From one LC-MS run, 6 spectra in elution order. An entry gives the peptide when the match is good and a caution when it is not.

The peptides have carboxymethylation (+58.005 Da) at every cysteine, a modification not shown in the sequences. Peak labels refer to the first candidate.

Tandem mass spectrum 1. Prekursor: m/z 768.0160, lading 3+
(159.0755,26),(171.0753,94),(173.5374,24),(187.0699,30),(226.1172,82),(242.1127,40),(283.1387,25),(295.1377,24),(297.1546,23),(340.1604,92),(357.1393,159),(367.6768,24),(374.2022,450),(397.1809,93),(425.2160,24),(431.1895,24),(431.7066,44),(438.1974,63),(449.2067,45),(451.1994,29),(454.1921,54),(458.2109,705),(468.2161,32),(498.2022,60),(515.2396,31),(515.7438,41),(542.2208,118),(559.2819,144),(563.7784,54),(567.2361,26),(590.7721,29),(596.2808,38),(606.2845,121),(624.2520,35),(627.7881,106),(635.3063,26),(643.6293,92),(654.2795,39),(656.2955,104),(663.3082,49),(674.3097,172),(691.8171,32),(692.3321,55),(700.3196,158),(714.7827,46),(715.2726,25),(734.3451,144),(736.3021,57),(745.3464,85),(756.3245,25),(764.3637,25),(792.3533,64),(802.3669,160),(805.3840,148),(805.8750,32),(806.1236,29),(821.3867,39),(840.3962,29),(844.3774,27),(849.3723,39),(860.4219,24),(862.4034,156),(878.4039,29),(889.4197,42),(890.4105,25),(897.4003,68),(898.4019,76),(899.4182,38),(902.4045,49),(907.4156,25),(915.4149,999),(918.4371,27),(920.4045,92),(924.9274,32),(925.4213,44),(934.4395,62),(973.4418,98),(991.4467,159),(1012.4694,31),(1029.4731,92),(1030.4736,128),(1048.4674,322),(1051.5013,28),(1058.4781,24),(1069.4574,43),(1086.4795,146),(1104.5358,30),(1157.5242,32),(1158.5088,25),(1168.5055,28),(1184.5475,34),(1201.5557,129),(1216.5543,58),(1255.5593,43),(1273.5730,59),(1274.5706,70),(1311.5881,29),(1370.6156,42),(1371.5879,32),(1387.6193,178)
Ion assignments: none made
Best candidate: unassigned

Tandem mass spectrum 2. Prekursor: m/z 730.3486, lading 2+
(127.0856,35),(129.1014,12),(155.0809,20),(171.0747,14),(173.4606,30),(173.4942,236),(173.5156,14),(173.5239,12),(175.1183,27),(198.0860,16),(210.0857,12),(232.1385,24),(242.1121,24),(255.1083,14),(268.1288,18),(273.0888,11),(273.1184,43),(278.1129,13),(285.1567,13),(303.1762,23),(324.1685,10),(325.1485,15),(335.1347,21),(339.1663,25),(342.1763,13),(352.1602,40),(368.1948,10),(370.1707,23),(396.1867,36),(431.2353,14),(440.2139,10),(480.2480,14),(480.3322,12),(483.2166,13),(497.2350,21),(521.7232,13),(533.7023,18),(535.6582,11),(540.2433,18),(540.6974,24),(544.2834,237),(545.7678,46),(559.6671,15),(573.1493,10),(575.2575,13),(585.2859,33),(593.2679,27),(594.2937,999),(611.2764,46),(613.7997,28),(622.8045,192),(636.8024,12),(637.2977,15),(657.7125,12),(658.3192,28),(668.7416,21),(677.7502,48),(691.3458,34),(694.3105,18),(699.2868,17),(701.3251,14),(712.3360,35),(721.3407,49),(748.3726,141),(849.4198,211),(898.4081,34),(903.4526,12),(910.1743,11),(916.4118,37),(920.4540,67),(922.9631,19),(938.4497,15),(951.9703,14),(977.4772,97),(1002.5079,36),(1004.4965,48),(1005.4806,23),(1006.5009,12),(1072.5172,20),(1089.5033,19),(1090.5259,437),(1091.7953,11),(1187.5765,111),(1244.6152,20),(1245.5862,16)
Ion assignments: none made
Best candidate: unknown

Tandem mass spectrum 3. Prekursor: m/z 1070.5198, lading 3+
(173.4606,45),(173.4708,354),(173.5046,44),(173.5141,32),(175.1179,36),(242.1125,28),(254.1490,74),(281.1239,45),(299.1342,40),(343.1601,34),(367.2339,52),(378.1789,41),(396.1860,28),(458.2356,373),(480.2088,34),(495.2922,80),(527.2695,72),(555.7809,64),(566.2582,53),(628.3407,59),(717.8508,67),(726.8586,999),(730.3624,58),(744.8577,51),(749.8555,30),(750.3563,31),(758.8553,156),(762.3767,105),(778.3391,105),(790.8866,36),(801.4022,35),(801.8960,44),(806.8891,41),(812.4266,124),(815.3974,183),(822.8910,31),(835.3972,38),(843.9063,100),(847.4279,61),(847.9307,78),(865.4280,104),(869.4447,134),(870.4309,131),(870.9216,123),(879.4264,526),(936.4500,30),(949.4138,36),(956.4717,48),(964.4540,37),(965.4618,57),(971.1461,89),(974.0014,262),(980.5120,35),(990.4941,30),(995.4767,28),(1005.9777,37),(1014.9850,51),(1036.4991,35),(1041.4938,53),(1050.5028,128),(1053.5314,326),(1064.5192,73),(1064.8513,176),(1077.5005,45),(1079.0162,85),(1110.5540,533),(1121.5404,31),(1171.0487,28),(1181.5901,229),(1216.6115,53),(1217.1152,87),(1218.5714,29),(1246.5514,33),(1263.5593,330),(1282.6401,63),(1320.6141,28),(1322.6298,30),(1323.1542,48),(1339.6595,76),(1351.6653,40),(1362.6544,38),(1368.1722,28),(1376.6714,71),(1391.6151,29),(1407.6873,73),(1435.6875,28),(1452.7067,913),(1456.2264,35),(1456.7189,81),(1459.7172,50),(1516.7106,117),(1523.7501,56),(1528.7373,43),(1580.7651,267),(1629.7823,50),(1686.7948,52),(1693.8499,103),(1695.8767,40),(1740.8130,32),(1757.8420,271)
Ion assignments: none made
Best candidate: unknown

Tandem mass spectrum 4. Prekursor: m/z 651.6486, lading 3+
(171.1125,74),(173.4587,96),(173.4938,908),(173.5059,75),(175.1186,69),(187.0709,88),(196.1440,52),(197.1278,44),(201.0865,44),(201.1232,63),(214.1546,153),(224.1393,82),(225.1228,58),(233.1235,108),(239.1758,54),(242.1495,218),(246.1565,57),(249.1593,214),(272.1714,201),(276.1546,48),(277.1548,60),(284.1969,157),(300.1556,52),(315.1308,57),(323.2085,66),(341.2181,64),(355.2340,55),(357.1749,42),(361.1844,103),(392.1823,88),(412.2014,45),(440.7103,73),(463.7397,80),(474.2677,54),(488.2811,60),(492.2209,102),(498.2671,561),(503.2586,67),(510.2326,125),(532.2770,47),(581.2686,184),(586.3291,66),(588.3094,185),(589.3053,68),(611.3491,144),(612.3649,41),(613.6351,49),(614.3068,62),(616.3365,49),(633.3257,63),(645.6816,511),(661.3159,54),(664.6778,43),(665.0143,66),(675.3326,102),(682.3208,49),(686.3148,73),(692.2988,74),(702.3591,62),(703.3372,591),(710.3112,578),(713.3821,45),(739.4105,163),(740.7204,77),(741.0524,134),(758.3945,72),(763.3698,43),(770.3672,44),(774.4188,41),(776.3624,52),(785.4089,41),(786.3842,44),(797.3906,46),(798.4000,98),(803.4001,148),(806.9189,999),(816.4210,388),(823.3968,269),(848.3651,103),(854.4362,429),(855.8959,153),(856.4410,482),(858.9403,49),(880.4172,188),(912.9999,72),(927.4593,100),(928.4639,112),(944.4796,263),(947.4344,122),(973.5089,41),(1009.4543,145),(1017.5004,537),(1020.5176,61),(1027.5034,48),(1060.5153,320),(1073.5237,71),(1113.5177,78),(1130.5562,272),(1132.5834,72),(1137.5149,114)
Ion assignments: none made
Best candidate: unidentified

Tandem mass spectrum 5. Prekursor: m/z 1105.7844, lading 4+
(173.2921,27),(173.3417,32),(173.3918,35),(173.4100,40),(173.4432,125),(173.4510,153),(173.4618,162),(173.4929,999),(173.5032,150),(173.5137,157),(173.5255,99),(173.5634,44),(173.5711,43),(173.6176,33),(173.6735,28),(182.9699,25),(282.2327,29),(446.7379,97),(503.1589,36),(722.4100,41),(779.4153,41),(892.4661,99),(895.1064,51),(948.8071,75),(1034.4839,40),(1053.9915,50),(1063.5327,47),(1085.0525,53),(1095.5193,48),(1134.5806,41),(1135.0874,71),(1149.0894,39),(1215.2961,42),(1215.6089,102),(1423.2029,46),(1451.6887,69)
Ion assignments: none made
Best candidate: no peptide assigned

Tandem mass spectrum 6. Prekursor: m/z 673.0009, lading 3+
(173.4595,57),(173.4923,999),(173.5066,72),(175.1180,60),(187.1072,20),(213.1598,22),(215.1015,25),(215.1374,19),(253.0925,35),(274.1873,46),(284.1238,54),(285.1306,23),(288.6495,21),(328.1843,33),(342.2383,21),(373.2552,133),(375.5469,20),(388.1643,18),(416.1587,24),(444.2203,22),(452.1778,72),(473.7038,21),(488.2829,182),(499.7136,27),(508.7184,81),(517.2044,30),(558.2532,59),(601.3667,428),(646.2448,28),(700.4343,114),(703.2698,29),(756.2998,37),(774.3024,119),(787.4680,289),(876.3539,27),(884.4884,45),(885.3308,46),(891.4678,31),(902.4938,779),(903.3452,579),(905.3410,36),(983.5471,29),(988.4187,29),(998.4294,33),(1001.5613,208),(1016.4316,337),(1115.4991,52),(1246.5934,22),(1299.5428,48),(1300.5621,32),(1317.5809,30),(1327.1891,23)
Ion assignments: none made
Best candidate: unknown

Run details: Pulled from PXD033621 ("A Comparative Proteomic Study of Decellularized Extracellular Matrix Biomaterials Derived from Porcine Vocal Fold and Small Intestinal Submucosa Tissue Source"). Organism of origin: Sus scrofa. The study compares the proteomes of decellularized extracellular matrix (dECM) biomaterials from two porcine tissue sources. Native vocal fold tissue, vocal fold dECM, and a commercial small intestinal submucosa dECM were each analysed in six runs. Protease: trypsin. The experiment used Orbitrap Fusion as its mass spectrometer.